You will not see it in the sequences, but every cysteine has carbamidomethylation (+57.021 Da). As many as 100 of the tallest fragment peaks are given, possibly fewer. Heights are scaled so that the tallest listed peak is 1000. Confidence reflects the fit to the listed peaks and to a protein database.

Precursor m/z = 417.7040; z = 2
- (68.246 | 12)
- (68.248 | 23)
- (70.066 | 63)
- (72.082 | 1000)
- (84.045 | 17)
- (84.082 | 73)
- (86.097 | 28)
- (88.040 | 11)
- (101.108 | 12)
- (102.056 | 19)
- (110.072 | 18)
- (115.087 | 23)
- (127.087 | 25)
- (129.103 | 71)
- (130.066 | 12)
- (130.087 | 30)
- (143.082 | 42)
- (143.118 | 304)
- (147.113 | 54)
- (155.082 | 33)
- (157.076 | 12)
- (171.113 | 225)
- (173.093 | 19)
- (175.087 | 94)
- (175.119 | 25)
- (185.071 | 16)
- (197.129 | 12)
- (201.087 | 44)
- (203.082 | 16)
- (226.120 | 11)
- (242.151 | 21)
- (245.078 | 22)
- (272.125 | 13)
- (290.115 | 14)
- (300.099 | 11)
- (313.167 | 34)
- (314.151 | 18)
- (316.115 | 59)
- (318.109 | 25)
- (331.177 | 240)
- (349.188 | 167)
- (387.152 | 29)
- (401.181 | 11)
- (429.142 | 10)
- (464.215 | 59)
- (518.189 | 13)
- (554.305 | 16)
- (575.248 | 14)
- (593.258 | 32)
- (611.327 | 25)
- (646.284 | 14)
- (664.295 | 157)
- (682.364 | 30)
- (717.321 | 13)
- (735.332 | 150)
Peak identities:
* 72.08 = imm V
* 84.05 = imm E-H2O
* 84.08 = imm K-NH3
* 88.04 = imm D
* 101.11 = imm K
* 102.06 = imm E
* 115.09 = internal-AA-CO
* 129.10 = y1-H2O
* 130.09 = y1-NH3
* 143.08 = internal-AA
* 143.12 = a2
* 147.11 = y1
* 171.11 = b2
* 173.09 = internal-AE-CO
* 201.09 = internal-AE
* 242.15 = b3
* 245.08 = internal-ED
* 272.13 = internal-AAE
* 290.12 = internal-DW(+15.99)-CO
* 316.12 = internal-AED
* 318.11 = internal-DW(+15.99)
* 331.18 = y2-H2O
* 349.19 = y2
* 387.15 = internal-AAED
* 464.22 = y3
* 518.19 = internal-AEDW(+15.99)
* 575.25 = y4-H2O
* 593.26 = y4
* 646.28 = y5-H2O
* 664.30 = y5
* 717.32 = y6-H2O
* 735.33 = y6
Best hit: VAAEDW(+15.99)K
Assignment confidence: 90%
Also possible: none
Modified residues: oxidation on W6
Elemental formula: C37H55N9O13
Monoisotopic mass: 833.3919 Da
Precursor error: +1.8 ppm
Measured neutral mass: 833.393 Da

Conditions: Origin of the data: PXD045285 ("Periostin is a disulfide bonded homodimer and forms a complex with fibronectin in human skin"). The origin of the sample is Homo sapiens. Sample details: material: skin; fraction: upper gel band. Protein cleavage by trypsin. Acquisition details: instrument Orbitrap Eclipse, fragmentation HCD.